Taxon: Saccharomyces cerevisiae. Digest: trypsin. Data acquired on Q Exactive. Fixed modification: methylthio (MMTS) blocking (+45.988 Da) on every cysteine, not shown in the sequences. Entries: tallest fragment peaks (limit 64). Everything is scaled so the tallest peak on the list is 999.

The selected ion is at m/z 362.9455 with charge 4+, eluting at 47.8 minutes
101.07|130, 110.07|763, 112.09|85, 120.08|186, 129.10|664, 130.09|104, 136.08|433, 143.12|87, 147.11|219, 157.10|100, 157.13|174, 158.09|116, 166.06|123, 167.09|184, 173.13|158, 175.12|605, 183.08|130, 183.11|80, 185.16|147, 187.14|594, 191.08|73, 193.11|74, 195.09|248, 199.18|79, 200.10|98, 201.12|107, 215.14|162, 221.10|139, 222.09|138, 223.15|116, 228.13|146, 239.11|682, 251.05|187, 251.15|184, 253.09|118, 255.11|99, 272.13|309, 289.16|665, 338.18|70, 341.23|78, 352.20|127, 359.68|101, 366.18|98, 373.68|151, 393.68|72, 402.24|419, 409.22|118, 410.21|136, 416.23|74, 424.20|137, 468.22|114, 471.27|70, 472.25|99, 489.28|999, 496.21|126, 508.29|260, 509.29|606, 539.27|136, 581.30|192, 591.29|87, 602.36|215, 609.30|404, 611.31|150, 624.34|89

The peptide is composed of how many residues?
Length: 12 residues.

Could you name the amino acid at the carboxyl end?
R (arginine).

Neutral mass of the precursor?
1447.753 Da, which is the difference m/z − 1.00728 multiplied by 4.

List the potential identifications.
THLDKDHLSLNR
Match probability: 99%
Not ruled out: nothing close

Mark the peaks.
110.07 (H immonium); 112.09 (R-NH3 immonium); 158.09 (y1-NH3); 175.12 (y1); 221.10 (b2-H2O); 239.11 (b2); 272.13 (y2-NH3); 289.16 (y2); 338.18 (HLS internal); 352.20 (b3); 366.18 (HLD internal); 402.24 (y3); 424.20 (b7 2+); 471.27 (y4-H2O); 472.25 (y4-NH3); 489.28 (y4); 496.21 (DKDH internal); 602.36 (y5)

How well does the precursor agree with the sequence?
The calculated m/z comes out at 362.9456, for an error of -0.2 ppm.